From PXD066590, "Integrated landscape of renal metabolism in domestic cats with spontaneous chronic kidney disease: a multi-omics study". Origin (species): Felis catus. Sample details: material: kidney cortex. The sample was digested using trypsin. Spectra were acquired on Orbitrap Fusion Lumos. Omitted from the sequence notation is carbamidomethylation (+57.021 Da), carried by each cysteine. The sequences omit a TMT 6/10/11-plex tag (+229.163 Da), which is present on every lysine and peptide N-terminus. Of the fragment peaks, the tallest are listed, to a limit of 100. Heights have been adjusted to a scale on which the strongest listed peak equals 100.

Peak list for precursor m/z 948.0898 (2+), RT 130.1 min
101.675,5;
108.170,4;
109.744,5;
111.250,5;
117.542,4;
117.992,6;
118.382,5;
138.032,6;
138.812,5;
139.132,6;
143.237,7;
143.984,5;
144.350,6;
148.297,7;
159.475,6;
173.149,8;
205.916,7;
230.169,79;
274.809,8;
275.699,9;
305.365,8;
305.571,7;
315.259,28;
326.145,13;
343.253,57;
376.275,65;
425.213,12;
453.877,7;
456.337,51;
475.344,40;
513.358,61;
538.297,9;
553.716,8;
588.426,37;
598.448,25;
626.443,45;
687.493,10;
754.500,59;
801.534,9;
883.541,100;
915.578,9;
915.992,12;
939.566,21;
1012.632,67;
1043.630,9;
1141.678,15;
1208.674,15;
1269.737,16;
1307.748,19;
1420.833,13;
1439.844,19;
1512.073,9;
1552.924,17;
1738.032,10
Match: ILGIQEPNNVIVK 99%
Chemical formula: C81[13C]8H153N19[15N]2O23
Calculated mass: 1894.1657 Da
Share of listed intensity explained: 83%
Bond coverage: 12 of 12
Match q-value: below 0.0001
Observed mass: 1894.165 Da
Peak assignments: {"cleaved tag": 230.17, "a_1": 315.26, "internal PNN": 326.15, "b_1": 343.25, "y_1": 376.28, "internal PNNV": 425.21, "b_2": 456.34, "y_2": 475.34, "b_3": 513.36, "internal PNNVI": 538.30, "y_3": 588.43, "a_4": 598.45, "b_4": 626.44, "y_4": 687.49, "b_5": 754.50, "y_5": 801.53, "b_6": 883.54, "y_6": 915.58, "p-NH3++": 939.57, "y_7": 1012.63, "y_8": 1141.68, "b_9": 1208.67, "y_9": 1269.74, "b_10": 1307.75, "b_11": 1420.83, "y_11": 1439.84, "y_12": 1552.92}